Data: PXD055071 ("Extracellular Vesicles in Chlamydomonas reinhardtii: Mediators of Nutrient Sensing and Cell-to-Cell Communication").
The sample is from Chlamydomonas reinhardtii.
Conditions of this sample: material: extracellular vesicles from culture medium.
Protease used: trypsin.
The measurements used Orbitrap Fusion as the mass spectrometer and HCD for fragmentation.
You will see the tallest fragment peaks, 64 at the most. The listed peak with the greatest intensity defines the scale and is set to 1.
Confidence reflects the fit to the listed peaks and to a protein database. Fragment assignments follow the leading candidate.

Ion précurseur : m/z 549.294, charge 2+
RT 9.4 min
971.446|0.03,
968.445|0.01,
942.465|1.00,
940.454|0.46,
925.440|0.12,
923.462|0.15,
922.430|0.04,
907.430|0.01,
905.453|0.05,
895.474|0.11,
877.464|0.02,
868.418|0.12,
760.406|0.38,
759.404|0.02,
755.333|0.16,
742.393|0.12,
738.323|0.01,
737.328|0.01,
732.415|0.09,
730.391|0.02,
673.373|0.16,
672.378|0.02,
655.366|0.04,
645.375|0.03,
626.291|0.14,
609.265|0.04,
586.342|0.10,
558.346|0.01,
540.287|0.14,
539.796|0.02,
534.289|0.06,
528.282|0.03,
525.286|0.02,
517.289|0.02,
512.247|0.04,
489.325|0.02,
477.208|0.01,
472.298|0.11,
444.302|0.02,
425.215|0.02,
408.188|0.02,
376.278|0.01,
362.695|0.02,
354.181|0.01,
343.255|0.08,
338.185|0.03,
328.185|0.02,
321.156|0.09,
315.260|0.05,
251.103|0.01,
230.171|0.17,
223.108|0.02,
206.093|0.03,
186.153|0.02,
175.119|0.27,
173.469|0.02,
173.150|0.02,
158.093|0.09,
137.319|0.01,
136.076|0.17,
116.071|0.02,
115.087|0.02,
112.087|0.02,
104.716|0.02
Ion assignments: 760.406: b5, 175.119: y1, 230.171: whole tag, 136.076: Y immonium, 673.373: b4, 755.333: y6, 923.462: b6, 540.287: prec-H2O 2+, 626.291: y5, 742.393: b5-H2O, 472.298: b2, 895.474: a6, 586.342: b3, 732.415: a5, 321.156: y2-NH3, 158.093: y1-NH3, 343.255: b1, 315.260: a1, 905.453: b6-H2O, 655.366: b4-H2O, 609.265: y5-NH3, 512.247: y4, 645.375: a4, 338.185: y2, 223.108: int SY-CO, 112.087: R-NH3 immonium, 425.215: y3, 444.302: a2, 408.188: y3-NH3, 251.103: int SY, 558.346: a3, 737.328: y6-H2O
Leading candidate: [TMT6plex]-LENSSYR
Confidence: very high
Modifications: a TMT 6/10/11-plex tag on the N-terminus
Elemental formula: C44[13C]4H77N12[15N]O16
Monoisotopic mass: 1096.5716 Da
Bond coverage: 6 of 6
From protein: EF-hand domain-containing protein (CHLRE_17g718900v5, A0A2K3CQ62)
Organism: Chlamydomonas reinhardtii
Precursor neutral mass: 1096.573 Da
Order not fixed by the main ion series: none